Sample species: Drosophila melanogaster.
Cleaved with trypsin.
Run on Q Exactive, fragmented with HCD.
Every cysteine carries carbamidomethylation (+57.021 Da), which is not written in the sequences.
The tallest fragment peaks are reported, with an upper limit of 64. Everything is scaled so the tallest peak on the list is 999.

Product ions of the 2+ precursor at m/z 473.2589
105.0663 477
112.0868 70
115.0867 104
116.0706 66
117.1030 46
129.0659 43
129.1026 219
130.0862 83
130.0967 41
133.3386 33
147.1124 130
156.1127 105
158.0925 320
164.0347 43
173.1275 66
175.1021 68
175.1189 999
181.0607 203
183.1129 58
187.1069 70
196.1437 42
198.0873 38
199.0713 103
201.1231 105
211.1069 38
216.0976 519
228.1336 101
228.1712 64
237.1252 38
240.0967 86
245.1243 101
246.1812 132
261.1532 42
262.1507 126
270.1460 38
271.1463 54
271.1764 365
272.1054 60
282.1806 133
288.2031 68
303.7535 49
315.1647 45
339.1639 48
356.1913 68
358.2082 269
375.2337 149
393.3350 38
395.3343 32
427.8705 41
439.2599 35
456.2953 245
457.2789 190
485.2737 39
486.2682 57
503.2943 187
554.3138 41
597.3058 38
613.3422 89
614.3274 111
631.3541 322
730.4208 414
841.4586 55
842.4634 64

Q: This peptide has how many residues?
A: The peptide is 8 residues long.

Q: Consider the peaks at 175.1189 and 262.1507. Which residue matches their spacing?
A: Gap of 87.0318 observed, consistent with residue mass 87.0320 for serine (S).

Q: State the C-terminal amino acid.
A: Arginine (R)

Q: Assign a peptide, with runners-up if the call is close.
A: SQVQQLSR (confidence 99%)

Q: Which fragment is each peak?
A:
ion	m/z
R-17 immonium	112.09
y_1-17	158.09
int LS-28	173.13
y_1	175.12
int LS-18	183.11
b_2-18	198.09
b_2-17	199.07
int LS	201.12
b_2	216.10
int QV	228.13
y_2-17	245.12
y_2	262.15
b_3	315.16
int QVQ	356.19
y_3-17	358.21
y_3	375.23
y_4-17	486.27
y_4	503.29
y_5-18	613.34
y_5-17	614.33
y_5	631.35
y_6	730.42
y_7-17	841.46

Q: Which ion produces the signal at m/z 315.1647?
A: At m/z 315.1647: b_3, corresponding to the first 3 residues (SQV), charge 1+.

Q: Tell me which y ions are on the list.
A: y1, y2, y3, y4, y5 and y6.

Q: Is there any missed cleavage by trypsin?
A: Count: 0.